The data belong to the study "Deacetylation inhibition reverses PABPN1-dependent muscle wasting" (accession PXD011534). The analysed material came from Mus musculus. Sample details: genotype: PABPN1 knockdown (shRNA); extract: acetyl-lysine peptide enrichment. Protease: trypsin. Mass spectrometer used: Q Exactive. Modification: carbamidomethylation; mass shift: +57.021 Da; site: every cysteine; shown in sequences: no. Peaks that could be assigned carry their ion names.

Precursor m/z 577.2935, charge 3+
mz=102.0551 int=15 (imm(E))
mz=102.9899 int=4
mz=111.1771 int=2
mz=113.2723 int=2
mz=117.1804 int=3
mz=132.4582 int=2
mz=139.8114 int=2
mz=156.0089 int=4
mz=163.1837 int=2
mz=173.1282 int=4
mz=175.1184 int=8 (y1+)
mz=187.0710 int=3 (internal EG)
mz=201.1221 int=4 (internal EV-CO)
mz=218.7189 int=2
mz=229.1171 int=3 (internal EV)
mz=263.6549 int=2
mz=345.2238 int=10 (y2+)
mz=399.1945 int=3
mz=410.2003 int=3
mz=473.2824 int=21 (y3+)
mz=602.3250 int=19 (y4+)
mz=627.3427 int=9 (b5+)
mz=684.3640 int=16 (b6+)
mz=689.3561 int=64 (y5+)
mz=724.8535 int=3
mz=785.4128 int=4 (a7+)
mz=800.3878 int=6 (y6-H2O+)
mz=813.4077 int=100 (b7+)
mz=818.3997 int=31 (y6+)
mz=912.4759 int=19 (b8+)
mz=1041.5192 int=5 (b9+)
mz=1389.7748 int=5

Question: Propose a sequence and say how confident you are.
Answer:
#1 VRELEGEVESEQK[+42.0106]R (confident)